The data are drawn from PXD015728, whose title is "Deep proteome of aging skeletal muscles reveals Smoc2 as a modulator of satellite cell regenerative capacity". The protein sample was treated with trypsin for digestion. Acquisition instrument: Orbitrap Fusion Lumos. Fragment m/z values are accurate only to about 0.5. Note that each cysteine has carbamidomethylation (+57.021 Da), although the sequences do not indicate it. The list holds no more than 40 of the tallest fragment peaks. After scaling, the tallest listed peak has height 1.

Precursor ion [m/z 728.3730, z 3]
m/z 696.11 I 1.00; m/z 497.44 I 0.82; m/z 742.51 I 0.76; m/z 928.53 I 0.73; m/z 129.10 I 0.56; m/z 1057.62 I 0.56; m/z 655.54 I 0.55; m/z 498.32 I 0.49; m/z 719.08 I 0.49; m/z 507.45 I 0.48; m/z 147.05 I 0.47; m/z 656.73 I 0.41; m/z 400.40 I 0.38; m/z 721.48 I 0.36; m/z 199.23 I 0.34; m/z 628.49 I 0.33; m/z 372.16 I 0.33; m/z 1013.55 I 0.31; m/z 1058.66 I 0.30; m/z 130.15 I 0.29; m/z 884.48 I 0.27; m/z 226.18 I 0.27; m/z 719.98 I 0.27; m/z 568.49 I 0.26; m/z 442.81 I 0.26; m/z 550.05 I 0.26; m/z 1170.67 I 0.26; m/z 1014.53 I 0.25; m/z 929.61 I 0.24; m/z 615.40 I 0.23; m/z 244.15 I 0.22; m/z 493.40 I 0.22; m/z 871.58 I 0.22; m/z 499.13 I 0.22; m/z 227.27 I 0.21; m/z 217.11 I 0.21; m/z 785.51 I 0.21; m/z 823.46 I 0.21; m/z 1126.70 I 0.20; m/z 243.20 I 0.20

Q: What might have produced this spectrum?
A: KRDQEQVELEGESSAPPRK - 98%

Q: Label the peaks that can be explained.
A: 129.10 y1-H2O, 147.05 y1, 400.40 y3, 442.81 b7(2+), 497.44 y4, 507.45 b8(2+), 568.49 y5, 628.49 b10(2+), 655.54 y6, 721.48 b12(2+), 742.51 y7, 785.51 b6, 871.58 y8, 884.48 b7, 928.53 y9, 929.61 y9 isotope, 1013.55 b8, 1014.53 b8 isotope, 1057.62 y10, 1058.66 y10 isotope, 1126.70 b9, 1170.67 y11

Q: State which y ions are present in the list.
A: y1, y3, y4, y5, y6, y7, y8, y9, y10 and y11.